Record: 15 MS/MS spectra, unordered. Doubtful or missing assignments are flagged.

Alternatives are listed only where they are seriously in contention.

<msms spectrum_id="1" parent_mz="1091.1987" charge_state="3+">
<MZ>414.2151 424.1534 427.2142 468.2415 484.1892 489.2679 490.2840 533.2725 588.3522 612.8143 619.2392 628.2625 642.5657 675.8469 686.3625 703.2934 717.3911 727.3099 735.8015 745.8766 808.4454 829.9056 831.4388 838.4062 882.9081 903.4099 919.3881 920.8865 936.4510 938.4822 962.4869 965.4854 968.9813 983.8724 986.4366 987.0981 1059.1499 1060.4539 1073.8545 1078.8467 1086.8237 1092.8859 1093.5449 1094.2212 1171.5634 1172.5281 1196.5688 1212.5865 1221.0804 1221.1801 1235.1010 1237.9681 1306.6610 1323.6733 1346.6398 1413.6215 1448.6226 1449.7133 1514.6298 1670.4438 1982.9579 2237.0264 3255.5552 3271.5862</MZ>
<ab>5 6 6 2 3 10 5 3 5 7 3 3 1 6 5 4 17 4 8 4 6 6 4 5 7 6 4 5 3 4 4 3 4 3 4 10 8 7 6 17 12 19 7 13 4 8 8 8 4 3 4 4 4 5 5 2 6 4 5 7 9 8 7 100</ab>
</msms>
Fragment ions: 588.3522: y5; 717.3911: y6; 831.4388: y7; 628.2625: b5; 838.4062: b7; 675.8469: b11^2+; 1982.9579: b18; 1171.5634: b21^2+; 1221.0804: b22^2+; 829.9056: y15-18^2+; 745.8766: b13-18^2+; 1212.5865: b22-17^2+; 3271.5862: p
Top candidate: LN(+0.98)DHFPLVVWQTGSGTQTNMNVNEVISNR - 0.80
Measured neutral mass: 3270.574 Da

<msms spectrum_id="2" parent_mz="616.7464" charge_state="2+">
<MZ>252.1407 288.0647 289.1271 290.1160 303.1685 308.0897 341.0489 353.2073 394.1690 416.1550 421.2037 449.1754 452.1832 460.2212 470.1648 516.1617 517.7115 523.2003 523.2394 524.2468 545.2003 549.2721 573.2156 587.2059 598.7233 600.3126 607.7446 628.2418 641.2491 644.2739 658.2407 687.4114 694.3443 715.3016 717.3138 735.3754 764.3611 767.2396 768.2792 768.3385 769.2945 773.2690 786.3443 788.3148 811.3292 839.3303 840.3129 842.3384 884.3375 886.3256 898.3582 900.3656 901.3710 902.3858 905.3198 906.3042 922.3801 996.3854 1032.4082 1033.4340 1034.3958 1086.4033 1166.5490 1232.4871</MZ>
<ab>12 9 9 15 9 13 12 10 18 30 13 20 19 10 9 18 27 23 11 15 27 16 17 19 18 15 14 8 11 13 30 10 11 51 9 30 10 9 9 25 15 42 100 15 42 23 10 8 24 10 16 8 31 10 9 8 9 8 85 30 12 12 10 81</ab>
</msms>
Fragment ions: 394.1690: y3; 545.2003: y4; 644.2739: y5; 715.3016: y6; 786.3443: y7; 901.3710: y8; 1032.4082: y9; 839.3303: b8; 1086.4033: b10; 290.1160: y2-17; 768.3385: y7-18; 884.3375: y8-17; 811.3292: a8; 607.7446: p-18^2+; 1232.4871: p
Top candidate: AEMDAAVESC(+57.02)K plus a sodium ion in place of a proton (+21.982 Da), site not determined - 0.90
Protein's organism: Mus musculus | Measured neutral mass: 1231.478 Da

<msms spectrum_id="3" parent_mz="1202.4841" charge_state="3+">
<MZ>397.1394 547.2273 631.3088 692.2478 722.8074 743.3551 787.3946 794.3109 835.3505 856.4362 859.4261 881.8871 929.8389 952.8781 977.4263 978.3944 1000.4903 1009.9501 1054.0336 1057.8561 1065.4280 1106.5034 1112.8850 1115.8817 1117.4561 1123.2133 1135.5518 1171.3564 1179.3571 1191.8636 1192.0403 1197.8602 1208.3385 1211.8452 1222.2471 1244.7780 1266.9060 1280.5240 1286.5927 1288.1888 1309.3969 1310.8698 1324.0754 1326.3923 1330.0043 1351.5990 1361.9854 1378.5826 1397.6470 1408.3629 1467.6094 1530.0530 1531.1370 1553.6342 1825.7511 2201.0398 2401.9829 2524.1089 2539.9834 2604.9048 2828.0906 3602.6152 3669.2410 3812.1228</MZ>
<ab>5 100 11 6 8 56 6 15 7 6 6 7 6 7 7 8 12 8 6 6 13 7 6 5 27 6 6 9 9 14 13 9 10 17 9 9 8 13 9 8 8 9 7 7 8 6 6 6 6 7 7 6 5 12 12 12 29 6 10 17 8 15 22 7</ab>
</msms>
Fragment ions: 547.2273: y4; 743.3551: y6; 856.4362: y7; 1000.4903: y9; 2539.9834: y22; 794.3109: b8; 978.3944: b10; 1065.4280: b11
Top candidate: C(+57.02)APGYTGSPSSPGGSC(+57.02)QEC(+57.02)EC(+57.02)DPYGSLPVPC(+57.02)DR with an M+1 precursor - 0.60
Measured neutral mass: 3604.430 Da (M+1 peak)

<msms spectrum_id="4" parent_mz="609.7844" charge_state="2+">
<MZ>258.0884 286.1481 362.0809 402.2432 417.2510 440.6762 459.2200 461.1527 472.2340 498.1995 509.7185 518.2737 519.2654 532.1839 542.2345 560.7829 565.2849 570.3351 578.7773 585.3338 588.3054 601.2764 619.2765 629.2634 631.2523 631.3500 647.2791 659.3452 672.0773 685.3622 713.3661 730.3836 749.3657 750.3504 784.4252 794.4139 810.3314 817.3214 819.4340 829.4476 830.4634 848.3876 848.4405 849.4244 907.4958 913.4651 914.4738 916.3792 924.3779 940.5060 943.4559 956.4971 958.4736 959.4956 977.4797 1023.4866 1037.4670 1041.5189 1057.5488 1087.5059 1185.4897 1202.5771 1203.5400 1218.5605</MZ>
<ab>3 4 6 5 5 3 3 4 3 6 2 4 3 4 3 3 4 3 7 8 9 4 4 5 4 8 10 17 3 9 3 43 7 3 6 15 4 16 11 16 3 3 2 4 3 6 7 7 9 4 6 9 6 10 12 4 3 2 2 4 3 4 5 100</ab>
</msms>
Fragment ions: 402.2432: y3; 588.3054: y5; 659.3452: y6; 730.3836: y7; 829.4476: y8; 1087.5059: y10; 631.2523: b6; 817.3214: b8; 916.3792: b9; 286.1481: y2-17; 713.3661: y7-17; 601.2764: p-17^2+
Top candidate: MM(+15.99)E(-18.01)VAAADVQR - 0.50; or M(+15.99)ME(-18.01)VAAADVQR - 0.30
The site of the modification is ambiguous.
Measured neutral mass: 1217.554 Da

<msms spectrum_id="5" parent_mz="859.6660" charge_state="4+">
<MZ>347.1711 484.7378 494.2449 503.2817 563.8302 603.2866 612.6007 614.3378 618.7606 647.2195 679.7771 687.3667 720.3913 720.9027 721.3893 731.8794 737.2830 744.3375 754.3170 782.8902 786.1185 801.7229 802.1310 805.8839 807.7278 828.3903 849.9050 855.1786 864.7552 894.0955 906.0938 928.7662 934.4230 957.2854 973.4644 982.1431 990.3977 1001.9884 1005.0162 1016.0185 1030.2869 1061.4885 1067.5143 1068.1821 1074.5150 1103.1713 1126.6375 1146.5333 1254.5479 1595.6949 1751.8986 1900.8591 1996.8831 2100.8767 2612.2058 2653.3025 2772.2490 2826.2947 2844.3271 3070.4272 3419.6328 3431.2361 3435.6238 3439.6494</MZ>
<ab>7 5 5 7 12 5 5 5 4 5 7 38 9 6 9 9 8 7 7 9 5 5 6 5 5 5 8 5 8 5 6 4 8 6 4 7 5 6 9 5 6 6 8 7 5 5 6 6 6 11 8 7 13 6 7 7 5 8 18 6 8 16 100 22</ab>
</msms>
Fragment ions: 503.2817: y5; 687.3667: y7; 1126.6375: y11; 563.8302: y11^2+; 720.3913: y14^2+; 1005.0162: y19^2+; 347.1711: b3; 494.2449: b4; 1595.6949: b14; 1996.8831: b17; 1254.5479: b22^2+; 1068.1821: b29^3+; 2826.2947: y26-17; 754.3170: b13-17^2+; 3435.6238: p
Top candidate: AFQFVETHGEVC(+57.02)PANWTPESPTIKPSPTASK with a sodium ion in place of a proton (+21.982 Da) (unlocalised) - 0.40
Measured neutral mass: 3434.635 Da

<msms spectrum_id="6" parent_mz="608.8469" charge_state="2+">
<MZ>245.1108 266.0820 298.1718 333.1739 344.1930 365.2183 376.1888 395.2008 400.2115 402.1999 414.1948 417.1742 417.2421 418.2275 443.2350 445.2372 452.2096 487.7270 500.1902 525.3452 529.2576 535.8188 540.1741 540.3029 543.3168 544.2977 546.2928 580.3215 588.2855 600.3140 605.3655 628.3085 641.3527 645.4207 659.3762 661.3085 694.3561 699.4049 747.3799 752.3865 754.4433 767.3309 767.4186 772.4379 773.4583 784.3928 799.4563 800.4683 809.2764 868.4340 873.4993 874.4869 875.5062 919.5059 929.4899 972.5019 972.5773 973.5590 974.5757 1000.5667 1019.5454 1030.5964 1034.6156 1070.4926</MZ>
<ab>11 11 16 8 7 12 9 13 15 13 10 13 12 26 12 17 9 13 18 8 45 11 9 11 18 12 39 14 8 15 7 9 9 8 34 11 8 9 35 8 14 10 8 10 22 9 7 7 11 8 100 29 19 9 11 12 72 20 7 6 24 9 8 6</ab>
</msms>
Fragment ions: 418.2275: y4; 546.2928: y5; 659.3762: y6; 772.4379: y7; 873.4993: y8; 972.5773: y9; 344.1930: b3; 445.2372: b4; 799.4563: b7; 529.2576: y5-17; 298.1718: int. PVT; 414.1948: int. LQN(+0.98)G
Top candidate: FPVTILQN(+0.98)GVK - 0.85
Protein's organism: Mus musculus | Measured neutral mass: 1215.679 Da

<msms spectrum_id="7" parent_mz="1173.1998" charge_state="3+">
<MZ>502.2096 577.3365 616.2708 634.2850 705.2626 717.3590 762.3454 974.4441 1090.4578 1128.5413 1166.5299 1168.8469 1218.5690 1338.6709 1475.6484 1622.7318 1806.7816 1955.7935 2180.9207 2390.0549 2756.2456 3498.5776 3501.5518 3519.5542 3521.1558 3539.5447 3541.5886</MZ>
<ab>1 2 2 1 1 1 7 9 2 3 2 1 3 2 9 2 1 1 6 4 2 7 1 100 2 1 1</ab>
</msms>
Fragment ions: 717.3590: y6; 974.4441: y8; 1218.5690: y10; 1475.6484: y12; 1622.7318: y13; 1090.4578: y18^2+; 2390.0549: y20; 2756.2456: y24; 634.2850: b5; 762.3454: b6; 1128.5413: b10; 1338.6709: b12; 616.2708: b5-18; 502.2096: int. FPC(+57.02)P; 577.3365: int. PPTAPL; 705.2626: int. PQN(+0.98)GC(+57.02)F
Top candidate: EPPYFQPPTAPLPQN(+0.98)GC(+57.02)FPC(+57.02)PFPC(+57.02)QAQQSR - 0.85; or EPPYFQPPTAPLPQ(+0.98)NGC(+57.02)FPC(+57.02)PFPC(+57.02)QAQQSR - 0.05
The site of the modification is ambiguous.
Protein's organism: Mus musculus | Measured neutral mass: 3516.578 Da

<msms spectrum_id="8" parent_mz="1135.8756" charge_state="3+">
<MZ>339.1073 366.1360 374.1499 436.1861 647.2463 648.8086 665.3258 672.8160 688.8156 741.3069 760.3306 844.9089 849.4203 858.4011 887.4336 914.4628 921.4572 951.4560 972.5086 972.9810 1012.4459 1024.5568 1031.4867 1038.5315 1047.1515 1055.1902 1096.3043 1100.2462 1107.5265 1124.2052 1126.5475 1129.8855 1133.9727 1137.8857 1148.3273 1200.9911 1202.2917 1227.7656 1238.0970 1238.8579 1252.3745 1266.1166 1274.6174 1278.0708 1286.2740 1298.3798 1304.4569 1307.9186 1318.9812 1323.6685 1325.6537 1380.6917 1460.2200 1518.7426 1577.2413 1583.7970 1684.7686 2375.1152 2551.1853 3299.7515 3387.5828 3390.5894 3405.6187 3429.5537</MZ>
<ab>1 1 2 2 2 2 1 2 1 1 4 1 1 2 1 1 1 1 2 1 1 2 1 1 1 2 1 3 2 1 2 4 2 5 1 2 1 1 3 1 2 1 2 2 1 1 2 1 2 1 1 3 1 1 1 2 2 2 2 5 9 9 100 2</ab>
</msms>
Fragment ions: 1684.7686: y15; 2375.1152: y21; 1323.6685: y24^2+; 374.1499: b3; 647.2463: b6; 760.3306: b7; 1031.4867: b10; 1129.8855: p-18^3+; 3405.6187: p
Top candidate: NQMN(+0.98)GTLTAVESFLTINTGPEGLC(+57.02)IHDGTWK - 0.55
Measured neutral mass: 3404.605 Da

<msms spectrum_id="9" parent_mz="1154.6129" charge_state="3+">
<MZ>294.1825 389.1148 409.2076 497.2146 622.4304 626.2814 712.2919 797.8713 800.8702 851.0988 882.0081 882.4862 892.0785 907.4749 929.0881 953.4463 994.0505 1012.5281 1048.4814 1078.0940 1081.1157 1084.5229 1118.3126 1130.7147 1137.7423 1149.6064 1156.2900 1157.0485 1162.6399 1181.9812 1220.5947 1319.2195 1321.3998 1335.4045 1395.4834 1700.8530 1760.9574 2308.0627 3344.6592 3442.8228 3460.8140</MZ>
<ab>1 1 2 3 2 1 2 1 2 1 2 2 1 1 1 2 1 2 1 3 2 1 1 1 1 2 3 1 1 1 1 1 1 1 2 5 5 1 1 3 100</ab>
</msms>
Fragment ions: 294.1825: y2; 409.2076: y3; 1700.8530: y15; 907.4749: y16^2+; 1012.5281: y18^2+; 497.2146: b4; 953.4463: b8; 1760.9574: b16; 3460.8140: p
Top candidate: DHMIQSLQSVGLKPLIPQGSYFLIADISDFK with an M+1 precursor - 0.60
Measured neutral mass: 3460.817 Da (M+1 peak)

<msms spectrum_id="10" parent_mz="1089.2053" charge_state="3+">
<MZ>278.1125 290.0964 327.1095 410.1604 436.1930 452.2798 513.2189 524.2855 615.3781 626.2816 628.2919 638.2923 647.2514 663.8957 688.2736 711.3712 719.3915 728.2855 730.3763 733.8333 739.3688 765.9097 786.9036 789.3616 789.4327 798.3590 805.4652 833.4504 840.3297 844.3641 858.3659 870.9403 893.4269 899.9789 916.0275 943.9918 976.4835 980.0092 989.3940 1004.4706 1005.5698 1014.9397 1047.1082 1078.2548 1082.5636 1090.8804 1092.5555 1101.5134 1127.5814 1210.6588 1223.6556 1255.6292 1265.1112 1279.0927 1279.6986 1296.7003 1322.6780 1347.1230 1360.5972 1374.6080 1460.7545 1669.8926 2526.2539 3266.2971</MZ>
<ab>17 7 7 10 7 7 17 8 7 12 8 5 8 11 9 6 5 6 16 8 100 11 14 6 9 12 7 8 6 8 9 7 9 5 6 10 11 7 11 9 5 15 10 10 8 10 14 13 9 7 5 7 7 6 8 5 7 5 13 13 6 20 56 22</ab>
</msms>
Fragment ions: 805.4652: y7; 1005.5698: y9; 1296.7003: y12; 730.3763: y13^2+; 1669.8926: y15; 2526.2539: y23; 626.2816: b6; 739.3688: b7; 798.3590: b15^2+; 1082.5636: y20-18^2+; 436.1930: b4-18; 789.3616: b15-18^2+
Top candidate: HSQTTAIPSC(+57.02)PEGTQPLYSGFSLLFVQGNK with an M+1 precursor - 0.60
Measured neutral mass: 3264.594 Da (M+1 peak)

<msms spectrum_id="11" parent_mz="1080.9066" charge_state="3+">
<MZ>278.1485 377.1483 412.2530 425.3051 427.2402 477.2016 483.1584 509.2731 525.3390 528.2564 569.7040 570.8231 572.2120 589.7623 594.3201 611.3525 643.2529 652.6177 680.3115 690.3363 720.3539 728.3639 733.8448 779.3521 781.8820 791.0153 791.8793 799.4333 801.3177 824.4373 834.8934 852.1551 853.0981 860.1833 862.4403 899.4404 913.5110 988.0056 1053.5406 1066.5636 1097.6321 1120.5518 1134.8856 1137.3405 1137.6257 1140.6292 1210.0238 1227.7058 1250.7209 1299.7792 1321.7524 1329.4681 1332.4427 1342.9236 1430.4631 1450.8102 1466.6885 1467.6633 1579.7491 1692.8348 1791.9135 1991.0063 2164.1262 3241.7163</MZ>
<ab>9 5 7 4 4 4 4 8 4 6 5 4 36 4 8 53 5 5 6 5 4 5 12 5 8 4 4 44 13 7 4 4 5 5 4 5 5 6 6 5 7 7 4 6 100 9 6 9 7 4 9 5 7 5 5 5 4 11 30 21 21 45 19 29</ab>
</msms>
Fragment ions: 611.3525: y5; 799.4333: y7; 1137.6257: y10; 1250.7209: y11; 1321.7524: y12; 572.2120: b6; 643.2529: b7; 801.3177: b9; 1466.6885: b15; 733.8448: b15^2+; 1579.7491: b16; 1692.8348: b17; 1791.9135: b18; 1991.0063: b20; 594.3201: y5-17; 1097.6321: y20-17^2+; 483.1584: b5-18; 781.8820: b16-17^2+
Top candidate: C(+57.02)AATN(-17.03)AAGTTQSHVLLLVQALPQISTPPEIR - 0.35
Measured neutral mass: 3239.698 Da

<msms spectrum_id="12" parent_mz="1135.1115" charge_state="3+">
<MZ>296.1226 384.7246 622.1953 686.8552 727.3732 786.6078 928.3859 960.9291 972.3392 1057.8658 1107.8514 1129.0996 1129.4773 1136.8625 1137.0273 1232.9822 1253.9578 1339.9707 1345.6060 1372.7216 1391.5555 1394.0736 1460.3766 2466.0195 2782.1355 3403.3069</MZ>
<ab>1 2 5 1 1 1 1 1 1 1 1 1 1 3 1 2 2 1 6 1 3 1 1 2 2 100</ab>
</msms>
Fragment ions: 727.3732: y7; 1345.6060: y13; 928.3859: y17^2+; 1232.9822: y22^2+; 2782.1355: y25; 1391.5555: y25^2+; 622.1953: b5; 1129.0996: p-18^3+; 3403.3069: p
Top candidate: C(+57.02)TAC(+57.02)EPGYTGQYC(+57.02)EQC(+57.02)APGYEGDPNVQGGR, carrying a sodium ion in place of a proton (+21.982 Da) at an undetermined site - 0.40
Measured neutral mass: 3402.313 Da

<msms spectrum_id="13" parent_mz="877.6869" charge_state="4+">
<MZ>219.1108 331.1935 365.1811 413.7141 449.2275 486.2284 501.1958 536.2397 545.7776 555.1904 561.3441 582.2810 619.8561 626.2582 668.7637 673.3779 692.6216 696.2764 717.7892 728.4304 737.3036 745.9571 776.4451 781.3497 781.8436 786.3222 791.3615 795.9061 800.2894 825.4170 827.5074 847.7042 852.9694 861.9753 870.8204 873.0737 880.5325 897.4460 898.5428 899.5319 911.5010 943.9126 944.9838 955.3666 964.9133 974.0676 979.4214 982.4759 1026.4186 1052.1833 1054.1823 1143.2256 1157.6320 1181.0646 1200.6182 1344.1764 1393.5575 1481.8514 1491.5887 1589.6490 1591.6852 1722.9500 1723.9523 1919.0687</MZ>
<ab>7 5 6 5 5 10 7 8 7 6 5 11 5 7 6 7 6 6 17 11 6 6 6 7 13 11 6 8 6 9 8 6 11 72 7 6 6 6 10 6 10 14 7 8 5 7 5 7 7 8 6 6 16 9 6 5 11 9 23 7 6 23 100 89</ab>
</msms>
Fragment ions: 331.1935: y3; 728.4304: y7; 827.5074: y8; 898.5428: y9; 1481.8514: y14; 1722.9500: y17; 861.9753: y17^2+; 911.5010: y18^2+; 1919.0687: y19; 673.3779: y20^3+; 955.3666: b8; 1589.6490: b14; 880.5325: y9-18; 852.9694: y17-18^2+
Top candidate: EEGPYEVEVTYDGVPVPGSPFPLEAVAPTKPSK, carrying a sodium ion in place of a proton (+21.982 Da) at an undetermined site - 0.40
Measured neutral mass: 3506.718 Da

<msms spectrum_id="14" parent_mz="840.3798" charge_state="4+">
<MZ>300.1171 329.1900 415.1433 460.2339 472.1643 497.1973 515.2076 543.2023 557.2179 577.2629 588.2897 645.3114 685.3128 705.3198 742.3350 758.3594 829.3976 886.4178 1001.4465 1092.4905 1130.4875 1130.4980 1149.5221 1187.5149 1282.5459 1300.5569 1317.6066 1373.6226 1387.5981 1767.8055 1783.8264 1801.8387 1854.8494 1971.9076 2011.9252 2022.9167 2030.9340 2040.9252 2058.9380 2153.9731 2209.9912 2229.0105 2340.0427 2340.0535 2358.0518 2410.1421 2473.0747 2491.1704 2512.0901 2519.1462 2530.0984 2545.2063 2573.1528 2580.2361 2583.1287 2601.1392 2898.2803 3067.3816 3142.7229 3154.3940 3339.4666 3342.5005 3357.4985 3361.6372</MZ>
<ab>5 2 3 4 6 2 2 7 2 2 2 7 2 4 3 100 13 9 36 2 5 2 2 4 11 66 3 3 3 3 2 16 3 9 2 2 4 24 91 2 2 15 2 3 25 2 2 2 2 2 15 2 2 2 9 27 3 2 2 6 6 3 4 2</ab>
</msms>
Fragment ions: none made
Top candidate: none found
Measured neutral mass: 3357.490 Da

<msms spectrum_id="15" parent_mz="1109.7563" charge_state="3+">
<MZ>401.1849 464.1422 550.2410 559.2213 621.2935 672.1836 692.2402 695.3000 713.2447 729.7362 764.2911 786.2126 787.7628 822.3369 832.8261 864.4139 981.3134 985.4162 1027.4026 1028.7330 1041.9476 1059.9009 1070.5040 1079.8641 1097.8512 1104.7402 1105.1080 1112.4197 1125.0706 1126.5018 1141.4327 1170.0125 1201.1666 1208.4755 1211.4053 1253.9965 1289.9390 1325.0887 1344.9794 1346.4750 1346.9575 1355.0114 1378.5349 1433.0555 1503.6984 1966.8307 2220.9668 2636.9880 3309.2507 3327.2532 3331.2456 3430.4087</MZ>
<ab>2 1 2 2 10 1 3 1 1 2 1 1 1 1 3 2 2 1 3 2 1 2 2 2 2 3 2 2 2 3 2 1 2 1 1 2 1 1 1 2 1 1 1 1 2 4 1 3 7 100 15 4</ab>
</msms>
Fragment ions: 621.2935: y5; 832.8261: y14^2+; 1253.9965: y21^2+; 464.1422: b4; 692.2402: b6; 981.3134: b8; 559.2213: b5-18
Top candidate: SC(+57.02)TDIDEC(+57.02)EDNPNIC(+57.02)DGGQC(+57.02)TNIPGEYR and a potassium ion in place of a proton (+37.956 Da), position not fixed by the fragments - 0.40
Measured neutral mass: 3326.247 Da

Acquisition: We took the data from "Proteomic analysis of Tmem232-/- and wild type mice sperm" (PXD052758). The biological material was derived from Mus musculus. Protease for the digest: trypsin. Source instrument: timsTOF Pro. Multiply charged fragments may be listed at their singly charged m/z, since the data were charge-deconvoluted.